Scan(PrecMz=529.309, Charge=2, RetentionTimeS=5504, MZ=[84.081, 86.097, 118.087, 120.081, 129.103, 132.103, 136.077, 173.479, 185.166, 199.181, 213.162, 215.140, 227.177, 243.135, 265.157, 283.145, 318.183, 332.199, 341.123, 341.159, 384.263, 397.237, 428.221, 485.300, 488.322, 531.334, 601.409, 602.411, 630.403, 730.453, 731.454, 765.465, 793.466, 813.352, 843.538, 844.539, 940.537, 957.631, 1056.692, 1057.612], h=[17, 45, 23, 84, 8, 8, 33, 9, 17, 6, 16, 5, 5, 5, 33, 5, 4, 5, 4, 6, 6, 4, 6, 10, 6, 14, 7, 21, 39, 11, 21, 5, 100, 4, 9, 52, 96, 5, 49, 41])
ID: KALAFVYFV (confidence 99%)
Modifications: none | Calculated monoisotopic mass: 1056.6008 Da | Share of listed intensity explained: 68% | Bonds covered: 5 of 8 | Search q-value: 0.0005 | Observed mass: 1056.603 Da | Order taken from the database: K1-A4
Explained peaks: 84.081: immonium K-17, 86.097: immonium L/I, 118.087: y1, 120.081: immonium F, 136.077: immonium Y, 265.157: y2, 318.183: int(AFV), 332.199: int(LAF), 384.263: b4, 397.237: b7^2, 428.221: y3, 531.334: b5, 602.411: a6, 630.403: b6, 793.466: b7, 940.537: b8, 1057.612: precursor
Likely also present: VLLEISRIL (2+), giving 132.103: y1, 213.162: b2, 488.322: y4, 601.409: y5, 730.453: y6, 843.538: y7

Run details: Sample origin: Homo sapiens. The sample: run type: fraction series; strain: SK-N-MC expressing HLA-A*02:01; material: cells; health: Ewing sarcoma; treatment: untreated; extract: HLA class I peptides (bb7.2 immunoprecipitation); fraction: 2. There was no protease digestion in this experiment. Instrument | Orbitrap Fusion.